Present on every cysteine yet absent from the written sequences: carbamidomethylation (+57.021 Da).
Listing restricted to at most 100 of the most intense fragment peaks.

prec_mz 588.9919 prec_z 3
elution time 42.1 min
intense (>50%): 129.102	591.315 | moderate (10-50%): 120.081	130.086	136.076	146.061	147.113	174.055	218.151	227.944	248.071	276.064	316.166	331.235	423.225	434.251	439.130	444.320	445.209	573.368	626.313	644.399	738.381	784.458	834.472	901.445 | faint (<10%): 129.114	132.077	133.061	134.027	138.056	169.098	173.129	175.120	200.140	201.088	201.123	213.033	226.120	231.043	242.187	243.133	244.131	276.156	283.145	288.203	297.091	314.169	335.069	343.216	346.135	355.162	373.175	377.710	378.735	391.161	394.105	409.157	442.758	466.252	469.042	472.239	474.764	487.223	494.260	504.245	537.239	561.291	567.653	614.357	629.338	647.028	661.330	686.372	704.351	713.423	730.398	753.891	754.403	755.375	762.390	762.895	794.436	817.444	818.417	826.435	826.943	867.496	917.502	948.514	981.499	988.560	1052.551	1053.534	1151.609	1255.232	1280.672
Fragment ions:
y(1) +K 147.113
y(2) +A 218.151
y(3) +L 331.235
y(4) +I 444.320
y(5) +E 573.368
y(6) +A 644.399
y(7) +W[Trp->Kynurenin] 834.472
y(8) +M[Oxidation] 981.499
y(9) +A 1052.551
y(10) +V 1151.609
y(11) +E 1280.672
y(13)²⁺ +DK 762.390
y(14)²⁺ +K 826.435
b(2) +LK 242.187
b(5) +DKE 614.357
b(6) +V 713.423
b(7) +A 784.458
b(8)²⁺ +M[Oxidation] 466.252
b(9)²⁺ +W[Trp->Kynurenin] 561.291
b(11)²⁺ +AE 661.330
y(1)-H2O 129.102
y(1)-NH3 130.086
y(2)-H2O 200.140
y(2)-NH3 201.123
y(7)-NH3 817.444
y(13)-CH4SO²⁺ 730.398
y(13)-NH3²⁺ 753.891
b(8)-CH4SO 867.496
int DKE-H2O 355.162
int DKE 373.175
int W[Trp->Kynurenin]AE 391.161
int AM[Oxidation]W[Trp->Kynurenin] 409.157
int DKEV 472.239
int W[Trp->Kynurenin]AEI 504.245
y(14)²⁺ 13C 826.943
Leading candidate: LKDKEVAM[Oxidation]W[Trp->Kynurenin]AEILAK [90%]
Modifications: oxidation on M8 and oxidation to kynurenine on W9; Chemical formula: C79H133N19O24S; Monoisotopic mass: 1763.9492 Da; Mass error: +2.7 ppm; Bonds covered: 13 of 14; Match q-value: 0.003; Observed mass: 1763.954 Da

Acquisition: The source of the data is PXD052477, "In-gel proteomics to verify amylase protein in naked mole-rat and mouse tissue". Species listed for the study: Mus musculus and Heterocephalus glaber. Sample conditions: extract: in-gel tryptic digest. Cleavage enzyme: trypsin. Recorded with HCD fragmentation (instrument: Orbitrap Exploris 480).